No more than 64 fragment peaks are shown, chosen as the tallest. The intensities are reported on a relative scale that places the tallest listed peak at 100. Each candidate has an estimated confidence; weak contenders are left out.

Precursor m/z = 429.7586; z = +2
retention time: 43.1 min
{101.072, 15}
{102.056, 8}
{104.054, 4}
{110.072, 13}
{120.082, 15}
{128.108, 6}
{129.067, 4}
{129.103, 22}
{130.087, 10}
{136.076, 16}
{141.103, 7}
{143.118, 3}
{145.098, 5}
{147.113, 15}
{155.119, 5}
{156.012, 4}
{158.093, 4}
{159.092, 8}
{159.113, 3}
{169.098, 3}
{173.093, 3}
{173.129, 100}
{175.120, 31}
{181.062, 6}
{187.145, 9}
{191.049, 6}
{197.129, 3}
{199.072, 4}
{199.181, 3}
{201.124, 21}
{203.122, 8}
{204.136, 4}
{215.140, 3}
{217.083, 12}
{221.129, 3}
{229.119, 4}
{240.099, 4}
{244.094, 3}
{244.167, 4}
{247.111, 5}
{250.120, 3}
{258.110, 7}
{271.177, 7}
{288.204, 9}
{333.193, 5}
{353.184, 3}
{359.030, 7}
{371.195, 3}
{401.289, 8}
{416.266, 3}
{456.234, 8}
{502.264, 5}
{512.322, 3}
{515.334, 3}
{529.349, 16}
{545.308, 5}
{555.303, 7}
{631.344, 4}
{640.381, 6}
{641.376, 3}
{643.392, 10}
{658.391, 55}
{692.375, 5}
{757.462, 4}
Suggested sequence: TVEQIIR [99%]
Calculated monoisotopic mass: 857.4971 Da
Error: +6.5 ppm
Matched intensity: 52%
Bond coverage: 6 of 6
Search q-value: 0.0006
From protein: Mitochondrial intermembrane space cysteine motif-containing protein MIX23 (CAALFM_C600360CA, A0A1D8PPE1)
Observed mass: 857.503 Da
Residues whose order the peaks leave open: none
Fragment annotation:
* 173.129 = a2
* 658.391 = y5
* 175.120 = y1
* 201.124 = b2
* 529.349 = y4
* 101.072 = immonium Q
* 288.204 = y2
* 102.056 = immonium E
* 401.289 = y3
* 258.110 = EQ internal
* 271.177 = y2-NH3
* 640.381 = y5-H2O
* 158.093 = y1-NH3
* 240.099 = EQ-H2O internal
* 757.462 = y6
* 229.119 = VE internal
* 371.195 = EQI internal
* 353.184 = EQI-H2O internal
* 512.322 = y4-NH3

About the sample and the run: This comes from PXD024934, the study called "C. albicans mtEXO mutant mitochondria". Derived from Candida albicans. The sample: material: isolated mitochondria; extract: FASP trypsin digest. Peptides were produced with trypsin as the protease. Note that the data were acquired on LTQ Orbitrap Elite with HCD fragmentation.